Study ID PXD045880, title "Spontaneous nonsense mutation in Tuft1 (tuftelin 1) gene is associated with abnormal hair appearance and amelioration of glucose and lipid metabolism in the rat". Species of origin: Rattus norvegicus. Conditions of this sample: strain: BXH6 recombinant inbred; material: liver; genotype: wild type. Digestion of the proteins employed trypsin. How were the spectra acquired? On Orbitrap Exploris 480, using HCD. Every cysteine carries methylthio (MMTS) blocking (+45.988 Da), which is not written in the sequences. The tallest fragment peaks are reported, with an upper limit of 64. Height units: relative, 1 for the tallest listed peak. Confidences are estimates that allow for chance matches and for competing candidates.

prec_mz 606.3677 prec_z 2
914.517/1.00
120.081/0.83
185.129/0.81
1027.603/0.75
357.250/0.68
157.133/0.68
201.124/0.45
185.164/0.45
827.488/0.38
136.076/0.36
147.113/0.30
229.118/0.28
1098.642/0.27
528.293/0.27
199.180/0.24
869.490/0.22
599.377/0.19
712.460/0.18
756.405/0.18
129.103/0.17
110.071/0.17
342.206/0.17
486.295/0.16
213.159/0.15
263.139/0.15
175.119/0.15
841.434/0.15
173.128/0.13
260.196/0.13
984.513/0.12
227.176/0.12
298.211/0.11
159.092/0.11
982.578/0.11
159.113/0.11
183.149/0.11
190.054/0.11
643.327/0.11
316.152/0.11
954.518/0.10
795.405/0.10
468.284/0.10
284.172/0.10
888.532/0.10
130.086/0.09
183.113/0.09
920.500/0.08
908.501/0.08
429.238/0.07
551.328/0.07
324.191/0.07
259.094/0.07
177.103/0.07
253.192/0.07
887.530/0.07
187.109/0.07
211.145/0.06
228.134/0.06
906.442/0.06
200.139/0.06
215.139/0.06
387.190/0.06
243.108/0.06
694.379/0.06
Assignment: LALSDLLEPLK (confident, 99%)
PTMs: none | Calculated monoisotopic mass: 1210.7173 Da | Mass error: +2.9 ppm | Intensity explained: 59% | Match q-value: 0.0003 | From protein: UTP14A small subunit processome component (Utp14a, A0A8I6AJ81) | Organism: Rattus norvegicus | Observed mass: 1210.721 Da | Stretches of unproven order: none
Annotated peaks: 129.10 y1-H2O, 130.09 y1-NH3, 147.11 y1, 157.13 a2, 173.13 internal LS-CO, 183.11 internal LS-H2O, 183.15 internal PL-CO, 185.13 b2, 199.18 internal LL-CO, 201.12 internal LS, 211.15 internal PL, 227.18 internal LL, 229.12 internal DL, 260.20 y2, 298.21 b3, 316.15 internal LSD, 357.25 y3, 387.19 internal ALSD, 429.24 internal LSDL, 468.28 y4-H2O, 486.30 y4, 599.38 y5, 712.46 y6, 827.49 y7, 914.52 y8, 1027.60 y9, 1098.64 y10